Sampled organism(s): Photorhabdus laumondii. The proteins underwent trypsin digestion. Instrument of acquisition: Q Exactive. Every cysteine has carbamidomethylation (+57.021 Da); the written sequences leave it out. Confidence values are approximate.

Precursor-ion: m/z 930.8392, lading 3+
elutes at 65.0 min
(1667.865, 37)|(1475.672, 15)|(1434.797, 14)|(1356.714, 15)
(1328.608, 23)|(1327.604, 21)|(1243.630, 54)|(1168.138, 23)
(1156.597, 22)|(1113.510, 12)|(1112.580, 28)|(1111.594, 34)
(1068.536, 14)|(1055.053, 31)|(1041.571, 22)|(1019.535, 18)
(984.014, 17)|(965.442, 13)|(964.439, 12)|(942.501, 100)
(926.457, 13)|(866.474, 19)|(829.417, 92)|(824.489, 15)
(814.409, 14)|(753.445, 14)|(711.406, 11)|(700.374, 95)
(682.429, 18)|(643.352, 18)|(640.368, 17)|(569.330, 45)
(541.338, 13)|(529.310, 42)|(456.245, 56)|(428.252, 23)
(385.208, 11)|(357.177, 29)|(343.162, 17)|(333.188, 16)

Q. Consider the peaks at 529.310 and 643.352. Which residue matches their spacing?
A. The residue mass of asparagine (N) is 114.043, which matches the gap of 114.042.

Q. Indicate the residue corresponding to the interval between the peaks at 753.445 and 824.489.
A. The separation is 71.044, consistent with alanine (A) at residue mass 71.037.

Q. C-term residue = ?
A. That is arginine (R).

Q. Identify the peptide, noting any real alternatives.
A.
  AGIDVIIAAGNKPDVISDVIEGNPVGTR [confident, 99%]

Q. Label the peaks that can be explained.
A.
mz,ion
333.188,y3+
529.310,y5+
643.352,y6+
700.374,y7+
829.417,y8+
942.501,y9+
1041.571,y10+
1156.597,y11+
1243.630,y12+
1356.714,y13+
1667.865,y16+
984.014,y19++
1019.535,y20++
1055.053,y21++
1111.594,y22++
1168.138,y23++
357.177,b4+
456.245,b5+
569.330,b6+
753.445,b8+
824.489,b9+
1434.797,b15+
866.474,b18-H2O++
428.252,a5+
541.338,a6+
385.208,internal GIDV

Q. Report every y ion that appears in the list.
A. y3, y5, y6, y7, y8, y9, y10, y11, y12, y13, y16, y19, y20, y21, y22 and y23.